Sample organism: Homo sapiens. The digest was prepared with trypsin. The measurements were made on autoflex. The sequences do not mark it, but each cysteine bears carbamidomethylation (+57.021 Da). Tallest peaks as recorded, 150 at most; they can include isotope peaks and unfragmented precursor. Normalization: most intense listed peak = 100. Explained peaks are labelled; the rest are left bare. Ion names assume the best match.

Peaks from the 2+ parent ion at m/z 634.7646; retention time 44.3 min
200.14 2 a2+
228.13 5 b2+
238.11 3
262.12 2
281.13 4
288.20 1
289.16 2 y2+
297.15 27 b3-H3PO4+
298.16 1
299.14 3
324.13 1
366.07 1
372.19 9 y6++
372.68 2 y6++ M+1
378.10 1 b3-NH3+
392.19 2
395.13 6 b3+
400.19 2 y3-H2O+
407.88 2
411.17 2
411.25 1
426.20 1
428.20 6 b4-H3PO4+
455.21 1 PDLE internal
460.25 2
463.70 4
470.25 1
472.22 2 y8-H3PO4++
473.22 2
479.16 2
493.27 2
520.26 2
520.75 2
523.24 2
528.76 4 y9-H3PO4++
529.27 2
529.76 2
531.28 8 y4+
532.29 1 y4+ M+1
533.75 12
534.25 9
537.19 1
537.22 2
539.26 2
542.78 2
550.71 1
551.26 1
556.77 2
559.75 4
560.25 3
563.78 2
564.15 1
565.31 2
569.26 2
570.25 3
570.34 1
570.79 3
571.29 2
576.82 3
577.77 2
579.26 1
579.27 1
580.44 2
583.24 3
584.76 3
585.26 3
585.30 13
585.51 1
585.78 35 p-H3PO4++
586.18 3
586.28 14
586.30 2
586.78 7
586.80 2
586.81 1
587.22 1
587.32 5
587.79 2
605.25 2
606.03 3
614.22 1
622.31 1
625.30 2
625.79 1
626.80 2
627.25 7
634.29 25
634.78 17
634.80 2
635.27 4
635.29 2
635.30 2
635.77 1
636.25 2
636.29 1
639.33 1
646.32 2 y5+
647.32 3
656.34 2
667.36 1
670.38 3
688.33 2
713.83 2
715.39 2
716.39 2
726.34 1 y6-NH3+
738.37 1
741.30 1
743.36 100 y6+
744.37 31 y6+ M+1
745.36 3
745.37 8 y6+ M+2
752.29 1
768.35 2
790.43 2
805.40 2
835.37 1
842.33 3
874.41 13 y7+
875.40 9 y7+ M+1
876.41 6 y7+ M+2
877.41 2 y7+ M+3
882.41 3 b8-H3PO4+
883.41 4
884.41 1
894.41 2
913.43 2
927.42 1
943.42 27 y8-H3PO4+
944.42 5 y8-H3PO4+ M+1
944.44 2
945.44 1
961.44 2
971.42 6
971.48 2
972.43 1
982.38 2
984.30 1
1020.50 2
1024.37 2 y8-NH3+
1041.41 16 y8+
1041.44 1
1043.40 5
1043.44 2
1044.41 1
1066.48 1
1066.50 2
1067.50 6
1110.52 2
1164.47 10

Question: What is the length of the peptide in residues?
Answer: 10 residues in total.

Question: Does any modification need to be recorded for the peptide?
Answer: Yes. Modification(s): phosphorylation on S3.

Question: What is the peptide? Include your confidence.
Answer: NLS(ph)MPDLENR (almost certain, 99%)

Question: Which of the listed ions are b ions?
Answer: b2 and b3.

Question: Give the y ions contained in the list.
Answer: y2, y4, y5, y6, y7 and y8.

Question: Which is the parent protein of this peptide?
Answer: Beta-2-syntrophin (SNTB2, Q13425), residues 256 to 265.

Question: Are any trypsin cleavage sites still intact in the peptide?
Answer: Missed sites: 0.